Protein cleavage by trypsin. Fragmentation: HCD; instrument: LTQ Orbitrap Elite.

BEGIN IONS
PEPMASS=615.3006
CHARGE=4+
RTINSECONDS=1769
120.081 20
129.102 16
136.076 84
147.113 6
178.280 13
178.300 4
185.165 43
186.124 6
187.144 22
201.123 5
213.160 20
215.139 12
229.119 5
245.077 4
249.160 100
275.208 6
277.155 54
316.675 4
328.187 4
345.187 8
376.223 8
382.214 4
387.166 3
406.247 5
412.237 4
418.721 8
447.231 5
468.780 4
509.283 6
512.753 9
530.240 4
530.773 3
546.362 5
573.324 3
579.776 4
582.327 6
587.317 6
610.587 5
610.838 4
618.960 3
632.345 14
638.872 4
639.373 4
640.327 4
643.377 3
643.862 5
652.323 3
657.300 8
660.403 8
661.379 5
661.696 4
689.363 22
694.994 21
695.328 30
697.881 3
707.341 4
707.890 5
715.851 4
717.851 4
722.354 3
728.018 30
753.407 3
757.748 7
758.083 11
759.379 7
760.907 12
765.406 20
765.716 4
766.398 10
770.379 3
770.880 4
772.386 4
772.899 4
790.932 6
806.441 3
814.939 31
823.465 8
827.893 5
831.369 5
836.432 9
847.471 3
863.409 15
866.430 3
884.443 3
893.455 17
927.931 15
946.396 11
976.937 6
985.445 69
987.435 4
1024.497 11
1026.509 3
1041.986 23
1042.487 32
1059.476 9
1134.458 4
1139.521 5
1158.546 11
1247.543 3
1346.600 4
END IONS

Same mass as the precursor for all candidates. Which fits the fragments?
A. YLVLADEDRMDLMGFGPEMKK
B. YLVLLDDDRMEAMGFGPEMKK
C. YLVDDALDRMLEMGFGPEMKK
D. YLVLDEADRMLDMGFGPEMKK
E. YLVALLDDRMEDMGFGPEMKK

YLVLDEADRMLDMGFGPEMKK, choice D. b and y ions with a match: 24 for A, 22 for B, 20 for C, 28 for D and 21 for E.

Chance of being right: 0.99
Fragment ions: 249.160 is a2, 136.076 is Imm-Y, 985.445 is y17^2, 277.155 is b2, 185.165 is internal LV-CO, 1042.487 is y18^2 M+1, 728.018 is y19^3, 695.328 is y18^3 M+1, 1041.986 is y18^2, 689.363 is y6, 694.994 is y18^3, 120.081 is Imm-F, 213.160 is internal LV, 893.455 is y8, 129.102 is y1-H2O, 927.931 is y16^2, 863.409 is y15^2, 632.345 is y5, 1024.497 is y9, 512.753 is y9^2, 836.432 is y7, 345.187 is y6^2, 418.721 is y7^2, 376.223 is b3, 657.300 is y17^3, 147.113 is y1, 976.937 is y17-NH3^2, 275.208 is y2, 447.231 is y8^2, 827.893 is y14^2, 229.119 is internal LD, 1139.521 is y10, 406.247 is y3, 201.123 is internal LD-CO, 328.187 is internal VLD, 717.851 is b12^2, 316.675 is y5^2, 770.880 is y13^2 M+1, 245.077 is internal DE, 765.716 is y20^3, 618.960 is y16^3, 770.379 is y13^2